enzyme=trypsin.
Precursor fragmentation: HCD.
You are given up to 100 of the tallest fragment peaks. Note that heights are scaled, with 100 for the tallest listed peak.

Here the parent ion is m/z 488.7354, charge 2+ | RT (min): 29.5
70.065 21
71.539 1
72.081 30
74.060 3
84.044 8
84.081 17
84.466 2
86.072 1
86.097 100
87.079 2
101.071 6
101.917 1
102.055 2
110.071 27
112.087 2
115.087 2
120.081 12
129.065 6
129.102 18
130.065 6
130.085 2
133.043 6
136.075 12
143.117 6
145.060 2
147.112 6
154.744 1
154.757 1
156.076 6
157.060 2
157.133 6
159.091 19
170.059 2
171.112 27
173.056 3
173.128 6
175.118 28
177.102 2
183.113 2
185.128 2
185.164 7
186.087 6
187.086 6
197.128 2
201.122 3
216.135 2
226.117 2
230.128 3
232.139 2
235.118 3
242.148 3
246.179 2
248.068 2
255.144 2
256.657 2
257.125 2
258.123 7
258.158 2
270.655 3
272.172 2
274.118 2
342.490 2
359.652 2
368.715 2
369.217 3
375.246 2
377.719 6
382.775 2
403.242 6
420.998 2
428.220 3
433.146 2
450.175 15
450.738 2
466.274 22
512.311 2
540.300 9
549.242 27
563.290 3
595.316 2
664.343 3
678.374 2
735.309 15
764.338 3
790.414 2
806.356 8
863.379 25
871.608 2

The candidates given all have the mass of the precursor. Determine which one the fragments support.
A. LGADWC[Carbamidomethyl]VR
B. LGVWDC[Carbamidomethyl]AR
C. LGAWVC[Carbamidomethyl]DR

C fits best. Matches among the b and y ions: 5 for A, 4 for B and 7 for C.

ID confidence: secure
Ion assignments: 72.081 (imm V) | 86.097 (imm L/I) | 101.071 (internal-GA-CO) | 112.087 (imm R-NH3) | 129.065 (internal-GA) | 133.043 (imm C(cam)) | 143.117 (a2+) | 159.091 (imm W) | 171.112 (b2+) | 175.118 (y1+) | 230.128 (internal-AW-CO) | 242.148 (b3+) | 258.123 (internal-AW) | 359.652 (y5-NH3++) | 433.146 (y3-NH3+) | 450.175 (y3+) | 549.242 (y4+) | 806.356 (y6+) | 863.379 (y7+)